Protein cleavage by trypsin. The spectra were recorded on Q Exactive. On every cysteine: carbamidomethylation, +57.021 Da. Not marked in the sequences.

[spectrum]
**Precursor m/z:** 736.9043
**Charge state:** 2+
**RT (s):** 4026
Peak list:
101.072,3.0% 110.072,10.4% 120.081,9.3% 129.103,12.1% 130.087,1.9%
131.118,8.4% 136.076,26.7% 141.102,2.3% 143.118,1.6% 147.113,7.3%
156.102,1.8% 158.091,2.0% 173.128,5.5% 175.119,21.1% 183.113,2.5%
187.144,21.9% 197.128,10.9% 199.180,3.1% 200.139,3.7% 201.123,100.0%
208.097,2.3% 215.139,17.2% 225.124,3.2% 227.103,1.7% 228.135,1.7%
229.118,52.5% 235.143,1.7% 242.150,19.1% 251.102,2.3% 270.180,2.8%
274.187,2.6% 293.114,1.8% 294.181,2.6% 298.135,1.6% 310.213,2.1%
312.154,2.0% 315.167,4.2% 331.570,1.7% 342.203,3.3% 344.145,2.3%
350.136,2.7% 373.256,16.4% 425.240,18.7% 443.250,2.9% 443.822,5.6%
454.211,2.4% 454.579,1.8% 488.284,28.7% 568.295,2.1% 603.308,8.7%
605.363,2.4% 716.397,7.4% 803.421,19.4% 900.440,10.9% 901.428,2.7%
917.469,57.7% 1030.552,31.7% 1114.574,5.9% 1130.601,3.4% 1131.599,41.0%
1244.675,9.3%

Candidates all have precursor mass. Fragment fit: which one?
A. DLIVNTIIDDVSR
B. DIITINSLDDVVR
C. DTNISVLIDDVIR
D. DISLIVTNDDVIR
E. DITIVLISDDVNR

The answer is DIITINSLDDVVR, option B.

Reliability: firm
Ions assigned: y1-NH3 (158.091), y1 (175.119), int. IT-CO (187.144), int. IT-H2O (197.128), int. IN-CO (200.139), a2 (201.123), int. IT (215.139), int. IN (228.135), b2 (229.118), y2 (274.187), int. INS (315.167), b3 (342.203), int. LDD (344.145), y3 (373.256), b4-H2O (425.240), b4 (443.250), y4 (488.284), y5 (603.308), y6 (716.397), y7 (803.421), y8-NH3 (900.440), y8 (917.469), y9 (1030.552), y10-NH3 (1114.574), y10 (1131.599), y11 (1244.675)